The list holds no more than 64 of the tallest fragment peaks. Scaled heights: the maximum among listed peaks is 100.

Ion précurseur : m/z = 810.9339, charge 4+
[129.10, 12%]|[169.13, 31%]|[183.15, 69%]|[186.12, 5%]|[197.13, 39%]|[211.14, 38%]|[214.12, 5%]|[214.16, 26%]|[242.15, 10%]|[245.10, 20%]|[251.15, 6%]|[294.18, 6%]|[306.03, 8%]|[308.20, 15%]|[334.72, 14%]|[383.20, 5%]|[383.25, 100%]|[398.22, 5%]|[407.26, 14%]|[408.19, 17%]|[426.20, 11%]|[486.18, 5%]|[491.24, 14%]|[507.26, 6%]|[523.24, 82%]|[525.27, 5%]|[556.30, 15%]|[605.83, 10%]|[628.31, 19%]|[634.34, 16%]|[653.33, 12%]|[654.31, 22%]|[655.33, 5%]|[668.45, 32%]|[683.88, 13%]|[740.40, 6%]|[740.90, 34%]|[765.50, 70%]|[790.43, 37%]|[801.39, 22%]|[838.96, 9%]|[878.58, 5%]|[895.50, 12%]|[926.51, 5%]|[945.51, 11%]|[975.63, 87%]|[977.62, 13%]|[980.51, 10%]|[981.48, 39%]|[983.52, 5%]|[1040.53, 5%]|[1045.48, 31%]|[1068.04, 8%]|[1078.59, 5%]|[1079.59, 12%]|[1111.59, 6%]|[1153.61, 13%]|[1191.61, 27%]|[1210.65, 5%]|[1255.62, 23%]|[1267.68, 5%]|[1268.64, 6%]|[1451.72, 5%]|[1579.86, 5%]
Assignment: KYAHLVDVGQVGVNVPIPVPLPM(+15.99)FSFTGSR
Probability: 90%
Modified residues: oxidation on M23
Calculated mass: 3239.7165 Da
Error: -3.1 ppm
Explained intensity: 40%
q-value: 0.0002
Neutral mass: 3239.706 Da
Residues the ladder does not order: K1-V8, P18-V19, P20-L21, P22-M23, S25-R30
Assignments: 523.24 (y9++) | 981.48 (y9-CH4SO) | 790.43 (b15++) | 740.90 (b14++) | 1045.48 (y9) | 1191.61 (y11-CH4SO) | 1255.62 (y11) | 654.31 (y6) | 801.39 (y7) | 628.31 (y11++) | 634.34 (b12++) | 556.30 (b10++) | 308.20 (int. PIP) | 491.24 (y9-CH4SO++) | 407.26 (int. VPIP) | 683.88 (b13++) | 895.50 (b17++) | 605.83 (b11++) | 838.96 (b16++) | 294.18 (int. PVP) | 1111.59 (b10) | 926.51 (b8) | 1451.72 (y13) | 983.52 (b9) | 1579.86 (b15) | 1210.65 (b11) | 1267.68 (b12)

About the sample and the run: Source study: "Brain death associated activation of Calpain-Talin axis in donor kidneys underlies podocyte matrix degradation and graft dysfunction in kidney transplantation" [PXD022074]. Species sampled: Homo sapiens. Cleavage enzyme: trypsin. Recorded on Q Exactive HF.